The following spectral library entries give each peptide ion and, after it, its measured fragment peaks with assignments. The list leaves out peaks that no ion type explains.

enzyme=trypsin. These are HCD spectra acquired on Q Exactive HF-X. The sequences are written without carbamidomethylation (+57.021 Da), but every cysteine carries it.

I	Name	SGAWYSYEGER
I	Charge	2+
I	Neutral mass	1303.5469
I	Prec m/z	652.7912
136.078[11] Imm-Y, 145.063[22] b2, 159.094[100] Imm-W, 175.121[15] y1, 216.101[22] b3, 361.188[16] y3, 374.188[18] a4, 402.184[20] b4, 490.234[8] y4, 536.730[6] y8-NH3 2+
565.244[6] b5, 740.330[83] y6, 903.395[94] y7, 1089.477[20] y8
Certainty: almost certain, 99%